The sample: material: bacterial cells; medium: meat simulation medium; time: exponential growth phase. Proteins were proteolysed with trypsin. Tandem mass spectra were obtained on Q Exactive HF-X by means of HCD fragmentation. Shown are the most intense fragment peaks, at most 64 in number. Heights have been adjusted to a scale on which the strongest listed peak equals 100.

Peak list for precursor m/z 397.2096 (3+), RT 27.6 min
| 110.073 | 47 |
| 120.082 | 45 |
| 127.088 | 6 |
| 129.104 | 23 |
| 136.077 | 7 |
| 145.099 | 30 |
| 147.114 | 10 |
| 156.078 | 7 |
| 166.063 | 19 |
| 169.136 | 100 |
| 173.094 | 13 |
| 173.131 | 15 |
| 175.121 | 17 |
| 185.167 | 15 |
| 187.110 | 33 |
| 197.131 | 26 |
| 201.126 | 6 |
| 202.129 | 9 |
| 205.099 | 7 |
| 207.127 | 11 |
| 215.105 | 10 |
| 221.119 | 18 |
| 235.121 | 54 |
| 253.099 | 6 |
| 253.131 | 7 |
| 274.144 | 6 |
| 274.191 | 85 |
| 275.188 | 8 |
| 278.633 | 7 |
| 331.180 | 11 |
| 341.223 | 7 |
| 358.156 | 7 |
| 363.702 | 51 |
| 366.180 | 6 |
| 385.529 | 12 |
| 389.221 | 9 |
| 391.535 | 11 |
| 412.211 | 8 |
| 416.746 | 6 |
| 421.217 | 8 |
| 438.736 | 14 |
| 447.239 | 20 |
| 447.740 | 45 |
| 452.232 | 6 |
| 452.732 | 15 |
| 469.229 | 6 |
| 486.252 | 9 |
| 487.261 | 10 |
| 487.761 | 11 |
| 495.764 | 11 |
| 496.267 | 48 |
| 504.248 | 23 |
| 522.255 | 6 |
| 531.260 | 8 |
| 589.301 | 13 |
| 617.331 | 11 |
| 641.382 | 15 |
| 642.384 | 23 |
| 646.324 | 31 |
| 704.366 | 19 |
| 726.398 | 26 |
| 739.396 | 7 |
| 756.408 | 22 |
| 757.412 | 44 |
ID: KGYHSLDDVR [almost certain]
Modifications: none
Formula: C51H80N16O17
Monoisotopic mass: 1188.5887 Da
Cleavages seen: 8 of 9
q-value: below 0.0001
Taxon: Leuconostoc gelidum
Order taken from the database: G2-Y3
Ions assigned: 110.073 [imm H], 136.077 [imm Y], 175.121 [y1], 274.191 [y2], 278.633 [b5-NH3++], 331.180 [b3-H2O], 358.156 [internal-GYH], 389.221 [y3], 391.535 [p-NH3+++], 412.211 [y7-H2O++], 421.217 [y7++], 469.229 [b4-NH3], 486.252 [b4], 504.248 [y4], 522.255 [y9-H2O++], 531.260 [y9++], 617.331 [y5], 704.366 [y6]